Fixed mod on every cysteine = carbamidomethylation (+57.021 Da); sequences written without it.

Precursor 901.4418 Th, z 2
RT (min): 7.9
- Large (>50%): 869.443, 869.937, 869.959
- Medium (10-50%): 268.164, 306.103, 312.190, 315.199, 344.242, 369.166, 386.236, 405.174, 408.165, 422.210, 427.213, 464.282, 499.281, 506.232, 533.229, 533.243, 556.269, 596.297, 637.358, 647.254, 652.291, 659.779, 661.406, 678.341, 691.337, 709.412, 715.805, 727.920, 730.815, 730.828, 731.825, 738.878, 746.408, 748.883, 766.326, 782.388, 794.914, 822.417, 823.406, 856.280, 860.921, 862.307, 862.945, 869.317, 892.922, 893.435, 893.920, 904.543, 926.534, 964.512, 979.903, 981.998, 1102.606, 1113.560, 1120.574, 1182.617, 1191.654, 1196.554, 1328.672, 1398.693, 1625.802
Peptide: ASM[Oxidation]VQSQEAPKQDAPAK
Assignment confidence: 0.90
Modifications: oxidation on M3
Molecular formula: C74H124N22O28S
Monoisotopic mass: 1800.8676 Da
Backbone bonds with an ion: 7 of 16
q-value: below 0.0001
Measured neutral mass: 1800.869 Da
Matched peaks: y(3) 315.199, y(4) 386.236, y(11) 1182.617, y(14)++ 748.883, y(15)++ 822.417, b(4) 405.174, b(5) 533.243, y(15)-H2O 1625.802, b(6)-CH4SO 556.269, p-NH3++ 892.922

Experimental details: This one is from Mus musculus. Conditions of this sample: material: spleen macrophages; health: beta-thalassemia; genotype: Hbbth3/+ (heterozygous beta1/beta2 globin deletion). Digestion of the proteins employed trypsin. What were the spectra measured on? timsTOF Pro 2.